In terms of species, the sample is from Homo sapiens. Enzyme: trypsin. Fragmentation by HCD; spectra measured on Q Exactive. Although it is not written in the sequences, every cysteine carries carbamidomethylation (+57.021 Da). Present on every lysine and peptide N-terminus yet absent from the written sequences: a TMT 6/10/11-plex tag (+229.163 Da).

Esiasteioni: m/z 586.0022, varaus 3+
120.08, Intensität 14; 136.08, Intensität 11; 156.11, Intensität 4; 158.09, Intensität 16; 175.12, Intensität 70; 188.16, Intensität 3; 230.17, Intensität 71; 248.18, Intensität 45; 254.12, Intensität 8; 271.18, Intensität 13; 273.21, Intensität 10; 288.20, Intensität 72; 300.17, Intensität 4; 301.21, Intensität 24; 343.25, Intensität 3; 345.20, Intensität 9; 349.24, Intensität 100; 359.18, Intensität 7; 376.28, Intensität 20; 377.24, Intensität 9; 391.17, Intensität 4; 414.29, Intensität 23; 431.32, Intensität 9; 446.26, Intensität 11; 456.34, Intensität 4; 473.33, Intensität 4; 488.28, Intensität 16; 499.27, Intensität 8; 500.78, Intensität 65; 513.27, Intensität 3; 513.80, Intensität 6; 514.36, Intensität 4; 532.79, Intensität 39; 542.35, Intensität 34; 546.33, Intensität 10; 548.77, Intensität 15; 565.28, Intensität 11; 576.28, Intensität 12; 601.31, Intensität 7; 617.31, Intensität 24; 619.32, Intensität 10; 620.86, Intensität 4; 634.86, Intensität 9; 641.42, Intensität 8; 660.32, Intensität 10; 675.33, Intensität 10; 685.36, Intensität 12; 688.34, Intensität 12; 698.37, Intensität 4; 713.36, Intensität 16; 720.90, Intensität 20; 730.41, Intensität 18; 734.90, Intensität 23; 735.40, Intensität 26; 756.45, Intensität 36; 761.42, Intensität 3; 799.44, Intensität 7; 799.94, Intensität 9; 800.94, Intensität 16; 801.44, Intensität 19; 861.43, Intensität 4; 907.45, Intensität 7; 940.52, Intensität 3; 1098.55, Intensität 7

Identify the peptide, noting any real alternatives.
ALQVDGGRLEAELR [99%]

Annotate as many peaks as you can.
158.09: y1-NH3; 175.12: y1; 230.17: intact tag; 271.18: y2-NH3; 273.21: a1; 288.20: y2; 301.21: b1; 414.29: b2; 488.28: y4; 500.78: y9 2+; 513.80: b8 2+; 514.36: a3; 542.35: b3; 634.86: b10 2+; 641.42: b4; 730.41: y6; 734.90: b12 2+; 735.40: b12 2+ isotope; 756.45: b5; 1098.55: y10-NH3

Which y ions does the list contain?
y1, y2, y4, y6 and y9.

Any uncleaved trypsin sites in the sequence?
The enzyme failed to cut after R8, giving a count of 1.

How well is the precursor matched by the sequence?
The error is +0.3 ppm, given a calculated m/z of 586.0020.